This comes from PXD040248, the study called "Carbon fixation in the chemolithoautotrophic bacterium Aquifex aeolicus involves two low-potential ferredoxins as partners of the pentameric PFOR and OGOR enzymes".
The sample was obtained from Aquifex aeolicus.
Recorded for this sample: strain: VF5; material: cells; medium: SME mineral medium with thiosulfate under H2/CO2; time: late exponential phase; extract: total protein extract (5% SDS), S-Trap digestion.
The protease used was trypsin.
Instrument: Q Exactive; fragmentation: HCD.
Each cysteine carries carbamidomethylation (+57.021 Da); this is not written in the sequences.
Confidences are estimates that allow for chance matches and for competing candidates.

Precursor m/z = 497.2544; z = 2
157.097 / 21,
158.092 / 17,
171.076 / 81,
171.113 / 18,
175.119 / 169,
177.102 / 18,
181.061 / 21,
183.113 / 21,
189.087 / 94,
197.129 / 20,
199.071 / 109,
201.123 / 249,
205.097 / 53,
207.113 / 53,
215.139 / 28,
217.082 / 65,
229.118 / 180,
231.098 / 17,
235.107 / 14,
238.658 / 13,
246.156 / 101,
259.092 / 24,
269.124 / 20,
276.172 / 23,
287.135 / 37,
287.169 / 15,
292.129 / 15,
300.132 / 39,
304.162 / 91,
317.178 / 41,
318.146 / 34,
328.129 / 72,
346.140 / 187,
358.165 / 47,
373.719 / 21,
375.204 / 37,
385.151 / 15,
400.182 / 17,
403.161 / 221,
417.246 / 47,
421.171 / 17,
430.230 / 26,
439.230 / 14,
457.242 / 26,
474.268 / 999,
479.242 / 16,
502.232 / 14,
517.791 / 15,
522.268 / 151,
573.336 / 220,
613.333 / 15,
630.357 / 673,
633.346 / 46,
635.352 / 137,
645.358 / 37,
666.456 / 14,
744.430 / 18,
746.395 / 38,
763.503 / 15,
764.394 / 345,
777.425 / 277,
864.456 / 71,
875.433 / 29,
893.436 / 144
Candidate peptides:
- ESFGVGIER [0.99]
Monoisotopic mass: 992.4927 Da | Matched intensity: 62% | Bond coverage: 8 of 8 | Source protein: Large ribosomal subunit protein bL19 (rplS, O67767) | Location: 66-74 | Protein's organism: Aquifex aeolicus | Observed mass: 992.494 Da
Explained peaks: y4 at 474.268, y6 at 630.357, y7 at 777.425, b4-H2O at 403.161, y5 at 573.336, b3-H2O at 346.140, y1 at 175.119, b2-H2O at 199.071, a2 at 189.087, y2 at 304.162, y8 at 864.456, b2 at 217.082, internal SF-CO at 207.113, internal FG at 205.097, y3 at 417.246, y2-NH3 at 287.135, y4-NH3 at 457.242, internal GV at 157.097, internal GI at 171.113, internal FG-CO at 177.102, y1-NH3 at 158.092, b4 at 421.171, internal SFG at 292.129, y5++ at 287.169, y6-NH3 at 613.333, internal SF at 235.107, b5-H2O at 502.232